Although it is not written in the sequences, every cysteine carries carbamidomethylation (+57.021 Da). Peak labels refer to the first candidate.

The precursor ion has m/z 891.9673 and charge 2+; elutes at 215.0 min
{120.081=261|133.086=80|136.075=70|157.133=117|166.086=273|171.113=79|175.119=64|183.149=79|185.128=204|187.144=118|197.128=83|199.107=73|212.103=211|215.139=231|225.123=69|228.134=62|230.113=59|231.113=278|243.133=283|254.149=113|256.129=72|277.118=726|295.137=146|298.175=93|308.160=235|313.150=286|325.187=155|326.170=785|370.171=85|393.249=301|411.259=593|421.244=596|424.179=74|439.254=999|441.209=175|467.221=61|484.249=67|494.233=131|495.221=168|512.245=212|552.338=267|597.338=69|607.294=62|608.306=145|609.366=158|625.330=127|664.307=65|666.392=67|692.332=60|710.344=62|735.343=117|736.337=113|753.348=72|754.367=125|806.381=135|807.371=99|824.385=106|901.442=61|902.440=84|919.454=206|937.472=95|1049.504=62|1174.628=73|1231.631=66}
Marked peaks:
166.09  y1 +F
919.45  y9
225.12  b2 +[-17.0265]-QL
326.17  b3 +T
439.25  b4 +L
552.34  b5 +L
277.12  y2-H2O
901.44  y9-H2O
308.16  b3-H2O
421.24  b4-H2O
197.13  a2
298.18  a3
411.26  a4
157.13  int AL-CO
171.11  int LG
185.13  int AL
187.14  int LT-CO
199.11  int PT
212.10  int PN
215.14  int LT
228.13  int LGG
230.11  int TGA
243.13  int LE
256.13  int GPT
295.14  int TPN-H2O
313.15  int TPN
325.19  int LGGP
370.17  int PNTG
441.21  int PNTGA
512.25  int PNTGAA
120.08  imm. F
Suggested sequence: [-17.0265]-QLTLLGGPTPNTGAALEF
Estimated confidence: 0.90
Calculated monoisotopic mass: 1781.9200 Da
Precursor error: +0.0 ppm
Protein: Collagen alpha-3(VI) chain (COL6A3, P12111)
Protein positions: 1097-1114
Order not fixed by the main ion series: Q1-L2, G6-T9, P10-E17

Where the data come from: Origin (species): Homo sapiens. Fragmented by HCD.